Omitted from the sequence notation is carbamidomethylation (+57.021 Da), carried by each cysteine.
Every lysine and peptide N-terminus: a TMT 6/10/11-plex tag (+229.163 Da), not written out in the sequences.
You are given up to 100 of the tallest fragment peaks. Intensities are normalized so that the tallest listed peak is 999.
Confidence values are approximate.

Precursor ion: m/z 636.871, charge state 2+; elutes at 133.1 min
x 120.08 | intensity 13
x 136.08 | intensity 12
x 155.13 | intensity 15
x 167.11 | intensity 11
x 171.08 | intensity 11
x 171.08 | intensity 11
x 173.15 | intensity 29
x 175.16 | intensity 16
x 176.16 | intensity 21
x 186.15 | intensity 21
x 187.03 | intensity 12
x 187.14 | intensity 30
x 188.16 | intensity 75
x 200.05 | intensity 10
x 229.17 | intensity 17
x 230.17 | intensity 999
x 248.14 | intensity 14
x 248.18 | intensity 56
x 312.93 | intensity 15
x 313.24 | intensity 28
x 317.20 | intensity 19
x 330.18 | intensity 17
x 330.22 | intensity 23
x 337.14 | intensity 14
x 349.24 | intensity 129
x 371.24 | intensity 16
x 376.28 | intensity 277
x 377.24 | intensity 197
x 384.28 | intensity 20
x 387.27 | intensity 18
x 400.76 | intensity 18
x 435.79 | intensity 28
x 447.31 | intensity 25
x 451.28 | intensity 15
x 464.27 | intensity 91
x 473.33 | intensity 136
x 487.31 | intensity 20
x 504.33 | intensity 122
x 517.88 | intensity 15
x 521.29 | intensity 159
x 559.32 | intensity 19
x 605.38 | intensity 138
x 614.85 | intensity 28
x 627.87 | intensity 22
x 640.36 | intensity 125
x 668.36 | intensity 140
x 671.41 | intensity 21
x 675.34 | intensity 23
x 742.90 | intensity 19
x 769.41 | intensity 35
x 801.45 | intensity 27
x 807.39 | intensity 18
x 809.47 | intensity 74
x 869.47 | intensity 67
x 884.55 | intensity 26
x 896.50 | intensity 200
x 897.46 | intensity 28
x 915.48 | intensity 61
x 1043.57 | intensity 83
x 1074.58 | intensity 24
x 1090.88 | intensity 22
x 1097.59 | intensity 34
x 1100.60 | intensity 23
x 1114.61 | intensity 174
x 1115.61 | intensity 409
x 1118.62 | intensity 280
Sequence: FSGFTQK
ID confidence: 0.99
Bond coverage: 6 of 6
Protein: Cytochrome c oxidase subunit 7A2-like, mitochondrial (COX7A2L, O14548)
Location: 5-11
Neutral mass: 1271.727 Da
Fragment ions: y1 (376.28), y2 (504.33), y3 (605.38), y5 (809.47), y6 (896.50), b1 (377.24), b2 (464.27), b3 (521.29), b4 (668.36), b5 (769.41), b6 (897.46), y2-NH3 (487.31), a1 (349.24), a4 (640.36), a6 (869.47), precursor-H2O++ (627.87), imm(F) (120.08), intact tag (230.17)

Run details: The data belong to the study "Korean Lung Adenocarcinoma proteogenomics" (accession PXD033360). The sample derives from Homo sapiens. The sample was digested using trypsin. The instrument was Q Exactive, and the fragmentation method was HCD.